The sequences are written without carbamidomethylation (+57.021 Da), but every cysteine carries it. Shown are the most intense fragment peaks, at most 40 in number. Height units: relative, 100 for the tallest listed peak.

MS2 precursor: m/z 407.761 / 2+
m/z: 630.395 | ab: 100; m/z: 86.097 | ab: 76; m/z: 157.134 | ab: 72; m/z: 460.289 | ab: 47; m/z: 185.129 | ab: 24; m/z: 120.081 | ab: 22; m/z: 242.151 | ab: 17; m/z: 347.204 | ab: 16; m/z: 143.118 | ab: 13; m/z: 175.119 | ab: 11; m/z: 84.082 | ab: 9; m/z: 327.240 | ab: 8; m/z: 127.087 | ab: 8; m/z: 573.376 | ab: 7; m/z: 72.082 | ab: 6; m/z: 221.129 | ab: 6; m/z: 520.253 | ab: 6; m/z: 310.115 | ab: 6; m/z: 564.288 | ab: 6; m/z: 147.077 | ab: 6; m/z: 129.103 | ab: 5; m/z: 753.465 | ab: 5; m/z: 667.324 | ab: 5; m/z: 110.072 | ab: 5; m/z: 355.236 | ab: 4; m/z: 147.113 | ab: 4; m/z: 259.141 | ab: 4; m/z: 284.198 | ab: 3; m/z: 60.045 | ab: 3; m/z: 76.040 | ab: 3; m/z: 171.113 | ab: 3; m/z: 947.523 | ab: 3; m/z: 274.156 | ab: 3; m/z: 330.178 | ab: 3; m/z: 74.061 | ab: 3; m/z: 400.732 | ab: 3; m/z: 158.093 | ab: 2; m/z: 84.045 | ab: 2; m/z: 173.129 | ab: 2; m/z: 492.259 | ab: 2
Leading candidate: ALGIIATR
Confidence: 99%
Modifications: none; Molecular formula: C36H67N11O10; Calculated monoisotopic mass: 813.5072 Da; Share of listed intensity explained: 77%; Bonds covered: 5 of 7; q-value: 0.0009; Order not shown by the fragments: A1-L2, A6-T7
Marked peaks:
74.061,Imm-T
86.097,Imm-L/I
143.118,internal LG-CO
157.134,a2
158.093,y1-NH3
171.113,internal LG
175.119,y1
185.129,b2
242.151,b3
259.141,y2-NH3
284.198,internal LGI
327.240,a4
330.178,y3-NH3
347.204,y3
355.236,b4
460.289,y4
573.376,y5
630.395,y6

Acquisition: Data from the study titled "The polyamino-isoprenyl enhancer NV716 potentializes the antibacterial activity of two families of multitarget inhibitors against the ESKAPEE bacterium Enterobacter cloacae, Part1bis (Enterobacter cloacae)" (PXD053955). The sample was sourced from Enterobacter cloacae. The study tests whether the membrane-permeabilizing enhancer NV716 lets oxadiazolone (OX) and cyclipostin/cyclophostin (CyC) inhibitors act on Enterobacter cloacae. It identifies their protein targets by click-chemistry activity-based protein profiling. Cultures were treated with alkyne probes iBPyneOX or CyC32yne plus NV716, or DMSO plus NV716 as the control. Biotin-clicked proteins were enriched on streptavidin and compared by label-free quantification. Conditions of this sample: strain: ATCC 23355; material: cell lysate; extract: streptavidin enrichment of click-labelled proteins. Digestion was done with trypsin. The mass spectrometer used for acquisition was Q Exactive Plus. Processing: isotope clusters collapsed and converted to charge 1; other peaks left as measured.